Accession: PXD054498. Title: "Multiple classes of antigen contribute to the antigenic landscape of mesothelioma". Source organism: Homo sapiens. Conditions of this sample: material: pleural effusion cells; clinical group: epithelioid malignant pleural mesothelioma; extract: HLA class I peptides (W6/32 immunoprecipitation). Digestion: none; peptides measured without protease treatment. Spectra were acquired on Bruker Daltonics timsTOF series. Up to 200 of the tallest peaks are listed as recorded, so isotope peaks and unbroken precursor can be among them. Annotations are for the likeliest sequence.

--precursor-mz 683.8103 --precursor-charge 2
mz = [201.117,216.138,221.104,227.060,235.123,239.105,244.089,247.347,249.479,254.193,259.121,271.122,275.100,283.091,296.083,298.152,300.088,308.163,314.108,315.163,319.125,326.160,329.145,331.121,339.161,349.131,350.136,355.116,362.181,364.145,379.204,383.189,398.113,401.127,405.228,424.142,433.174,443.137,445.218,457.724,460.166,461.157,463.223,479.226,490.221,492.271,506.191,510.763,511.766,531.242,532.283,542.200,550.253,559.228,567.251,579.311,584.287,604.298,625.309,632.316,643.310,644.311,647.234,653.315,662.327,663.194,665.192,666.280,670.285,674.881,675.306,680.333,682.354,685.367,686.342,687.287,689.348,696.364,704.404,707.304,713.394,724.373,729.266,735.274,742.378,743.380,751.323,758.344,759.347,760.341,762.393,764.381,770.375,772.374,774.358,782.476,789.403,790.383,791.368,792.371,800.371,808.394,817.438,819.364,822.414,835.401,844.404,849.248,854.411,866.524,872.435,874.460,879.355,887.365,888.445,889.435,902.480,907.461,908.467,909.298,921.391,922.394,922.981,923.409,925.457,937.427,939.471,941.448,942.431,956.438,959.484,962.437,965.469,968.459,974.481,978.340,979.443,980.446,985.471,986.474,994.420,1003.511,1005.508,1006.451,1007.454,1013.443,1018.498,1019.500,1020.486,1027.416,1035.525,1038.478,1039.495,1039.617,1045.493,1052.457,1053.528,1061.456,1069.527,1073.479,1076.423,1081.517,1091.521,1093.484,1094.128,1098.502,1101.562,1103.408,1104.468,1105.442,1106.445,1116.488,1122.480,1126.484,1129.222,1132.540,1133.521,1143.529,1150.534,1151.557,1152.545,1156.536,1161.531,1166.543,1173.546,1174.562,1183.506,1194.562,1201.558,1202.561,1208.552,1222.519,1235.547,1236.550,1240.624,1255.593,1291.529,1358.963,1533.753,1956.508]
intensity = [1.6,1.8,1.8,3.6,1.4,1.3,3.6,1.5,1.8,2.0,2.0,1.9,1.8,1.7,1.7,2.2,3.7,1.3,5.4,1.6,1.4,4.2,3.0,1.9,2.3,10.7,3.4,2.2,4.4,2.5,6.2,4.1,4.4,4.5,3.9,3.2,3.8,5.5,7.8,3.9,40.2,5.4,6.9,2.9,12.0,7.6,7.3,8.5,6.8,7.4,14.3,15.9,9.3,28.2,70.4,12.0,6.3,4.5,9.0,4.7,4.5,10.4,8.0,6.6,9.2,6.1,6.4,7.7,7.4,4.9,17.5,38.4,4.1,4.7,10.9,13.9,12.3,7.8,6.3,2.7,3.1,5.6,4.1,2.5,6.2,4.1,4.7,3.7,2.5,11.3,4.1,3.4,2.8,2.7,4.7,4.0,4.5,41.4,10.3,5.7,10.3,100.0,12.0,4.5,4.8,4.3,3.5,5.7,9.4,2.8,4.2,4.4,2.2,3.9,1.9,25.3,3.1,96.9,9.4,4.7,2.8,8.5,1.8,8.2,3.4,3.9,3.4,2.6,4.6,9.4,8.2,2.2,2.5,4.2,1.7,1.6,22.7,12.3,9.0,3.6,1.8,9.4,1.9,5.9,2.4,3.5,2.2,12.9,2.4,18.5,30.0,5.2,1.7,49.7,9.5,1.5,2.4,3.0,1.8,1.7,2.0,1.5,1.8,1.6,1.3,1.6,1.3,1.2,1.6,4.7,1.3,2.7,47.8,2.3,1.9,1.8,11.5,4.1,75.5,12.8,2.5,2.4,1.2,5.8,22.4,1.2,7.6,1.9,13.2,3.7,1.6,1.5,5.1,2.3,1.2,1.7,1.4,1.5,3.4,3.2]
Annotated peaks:
329.145 → y2
567.251 → y4
680.333 → y5
808.394 → y6
907.461 → y7
1035.525 → y8
1150.534 → y9
460.166 → b4
559.228 → b5
687.287 → b6
800.371 → b7
937.427 → b8
1038.478 → b9
662.327 → y5-H2O
790.383 → y6-H2O
791.368 → y6-NH3
889.435 → y7-H2O
1018.498 → y8-NH3
1132.540 → y9-H2O
1133.521 → y9-NH3
443.137 → b4-NH3
542.200 → b5-NH3
531.242 → a5
772.374 → a7
675.306 → parent-NH3 2+
244.089 → internal DQ
379.204 → internal QIH
792.371 → y6-NH3 M+1
908.467 → y7 M+1
1039.495 → b9 M+1
Candidate sequences:
* SEDQVQIHTYF (0.99)
Neutral mass: 1365.606 Da